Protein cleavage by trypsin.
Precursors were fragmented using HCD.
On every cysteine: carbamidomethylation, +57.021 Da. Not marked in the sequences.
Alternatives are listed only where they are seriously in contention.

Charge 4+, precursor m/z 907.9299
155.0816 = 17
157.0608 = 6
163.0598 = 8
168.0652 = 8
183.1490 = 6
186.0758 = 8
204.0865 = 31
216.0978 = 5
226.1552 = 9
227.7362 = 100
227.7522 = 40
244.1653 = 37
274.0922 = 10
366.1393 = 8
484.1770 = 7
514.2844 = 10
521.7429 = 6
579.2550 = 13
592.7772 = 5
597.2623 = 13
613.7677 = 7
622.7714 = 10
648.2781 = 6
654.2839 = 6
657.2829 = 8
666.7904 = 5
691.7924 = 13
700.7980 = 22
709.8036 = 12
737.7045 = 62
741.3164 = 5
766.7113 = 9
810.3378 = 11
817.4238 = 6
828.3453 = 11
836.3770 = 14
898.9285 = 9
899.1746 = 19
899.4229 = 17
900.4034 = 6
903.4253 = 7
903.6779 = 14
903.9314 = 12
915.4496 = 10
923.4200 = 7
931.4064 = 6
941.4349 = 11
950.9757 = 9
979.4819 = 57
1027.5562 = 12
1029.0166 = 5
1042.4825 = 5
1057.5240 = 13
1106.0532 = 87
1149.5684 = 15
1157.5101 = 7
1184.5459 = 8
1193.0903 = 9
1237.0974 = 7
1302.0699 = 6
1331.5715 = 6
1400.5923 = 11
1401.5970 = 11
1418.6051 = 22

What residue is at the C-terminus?
That is lysine (K).

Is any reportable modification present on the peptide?
No modification to report.

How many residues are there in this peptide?
Length: 36 residues.

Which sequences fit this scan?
{"SDSHGLGSSLTDSSSPGVGASCRPSSQPIMSQNLPK": "99%"}

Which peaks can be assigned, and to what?
244.1653 = y2, 817.4238 = y7, 1027.5562 = y9, 514.2844 = y9++, 915.4496 = y16++, 950.9757 = y17++, 979.4819 = y18++, 1029.0166 = y19++, 1057.5240 = y20++, 1106.0532 = y21++, 737.7045 = y21+++, 1149.5684 = y22++, 766.7113 = y22+++, 1193.0903 = y23++, 484.1770 = b5, 597.2623 = b6, 654.2839 = b7, 741.3164 = b8, 828.3453 = b9, 941.4349 = b10, 1042.4825 = b11, 521.7429 = b11++, 1157.5101 = b12, 579.2550 = b12++, 622.7714 = b13++, 1331.5715 = b14, 1418.6051 = b15, 709.8036 = b15++, 836.3770 = b18++, 900.4034 = b20++, 226.1552 = y2-H2O, 810.3378 = b9-H2O, 923.4200 = b10-H2O, 613.7677 = b13-H2O++, 657.2829 = b14-H2O++, 1400.5923 = b15-H2O, 700.7980 = b15-H2O++, 903.4253 = precursor-H2O++++, 903.6779 = precursor-NH3++++, 155.0816 = internal PG, 216.0978 = internal SQ, 903.9314 = precursor-NH3++++ isotope, 1401.5970 = b15-H2O isotope

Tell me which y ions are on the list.
y2, y7, y9, y16, y17, y18, y19, y20, y21, y22 and y23.

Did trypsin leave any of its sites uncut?
No.